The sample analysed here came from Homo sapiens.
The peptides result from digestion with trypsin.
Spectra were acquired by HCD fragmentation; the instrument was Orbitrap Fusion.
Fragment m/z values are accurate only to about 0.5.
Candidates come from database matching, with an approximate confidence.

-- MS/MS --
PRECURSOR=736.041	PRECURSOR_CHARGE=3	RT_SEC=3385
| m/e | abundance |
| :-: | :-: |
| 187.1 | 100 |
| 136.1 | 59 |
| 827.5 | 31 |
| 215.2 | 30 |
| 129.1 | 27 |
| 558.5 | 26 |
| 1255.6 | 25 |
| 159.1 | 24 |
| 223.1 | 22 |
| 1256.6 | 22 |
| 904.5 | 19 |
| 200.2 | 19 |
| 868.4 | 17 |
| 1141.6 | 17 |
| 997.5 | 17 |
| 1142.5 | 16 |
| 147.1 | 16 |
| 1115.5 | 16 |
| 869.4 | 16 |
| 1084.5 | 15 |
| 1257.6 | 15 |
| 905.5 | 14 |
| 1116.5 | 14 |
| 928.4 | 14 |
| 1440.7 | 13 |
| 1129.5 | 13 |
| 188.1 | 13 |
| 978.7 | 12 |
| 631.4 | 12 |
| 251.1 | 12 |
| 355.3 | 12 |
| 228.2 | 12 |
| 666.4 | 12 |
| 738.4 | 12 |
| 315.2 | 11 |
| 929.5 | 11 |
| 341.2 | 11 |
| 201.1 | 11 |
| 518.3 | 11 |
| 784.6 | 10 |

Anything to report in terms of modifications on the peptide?
None.

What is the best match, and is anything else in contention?
YSTTWKPLNPNSWLYHAK (prob. 99%)

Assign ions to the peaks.
y(1) (147.1), y(3) (355.3), y(4) (518.3), y(5) (631.4), y(7) (904.5), y(9) (1115.5), y(9) 2+ (558.5), y(13) 2+ (784.6), y(15) 2+ (928.4), y(16) 2+ (978.7), b(2) (251.1), y(1)-H2O (129.1), y(2)-H2O (200.2), a(2) (223.1), immonium Y (136.1), immonium W (159.1), y(7) 13C (905.5), y(9) 13C (1116.5)

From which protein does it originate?
DDB1- and CUL4-associated factor 16 (DCAF16, Q9NXF7), residues 62 to 79.

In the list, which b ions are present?
b2.

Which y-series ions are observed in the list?
y1, y3, y4, y5, y7, y9, y13, y15 and y16.

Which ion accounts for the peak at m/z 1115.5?
The peak at m/z 1115.5 is assigned to y(9), which represents the last 9 residues (PNSWLYHAK), charge 1+.